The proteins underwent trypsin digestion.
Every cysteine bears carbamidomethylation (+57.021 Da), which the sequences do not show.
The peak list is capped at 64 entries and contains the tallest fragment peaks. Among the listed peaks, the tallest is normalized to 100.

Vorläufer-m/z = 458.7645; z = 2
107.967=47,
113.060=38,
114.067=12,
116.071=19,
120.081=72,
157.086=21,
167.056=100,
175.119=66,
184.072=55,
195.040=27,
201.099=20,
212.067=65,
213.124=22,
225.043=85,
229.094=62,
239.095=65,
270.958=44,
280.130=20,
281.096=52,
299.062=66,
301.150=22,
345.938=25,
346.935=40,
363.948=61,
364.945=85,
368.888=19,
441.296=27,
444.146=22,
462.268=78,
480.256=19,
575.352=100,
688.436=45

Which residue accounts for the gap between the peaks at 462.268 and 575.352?
For a gap of 113.084, the match is leucine or isoleucine (L/I), with residue mass 113.084.

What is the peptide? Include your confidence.
NNILSSIR, 99%

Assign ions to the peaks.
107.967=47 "?",
113.060=38 "?",
114.067=12 "?",
116.071=19 "?",
120.081=72 "?",
157.086=21 "?",
167.056=100 "?",
175.119=66 "y1",
184.072=55 "?",
195.040=27 "?",
201.099=20 "a2",
212.067=65 "b2-NH3",
213.124=22 "?",
225.043=85 "?",
229.094=62 "b2",
239.095=65 "?",
270.958=44 "?",
280.130=20 "?",
281.096=52 "?",
299.062=66 "?",
301.150=22 "?",
345.938=25 "?",
346.935=40 "?",
363.948=61 "?",
364.945=85 "?",
368.888=19 "?",
441.296=27 "?",
444.146=22 "?",
462.268=78 "y4",
480.256=19 "?",
575.352=100 "y5",
688.436=45 "y6"

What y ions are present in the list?
y1, y4, y5 and y6.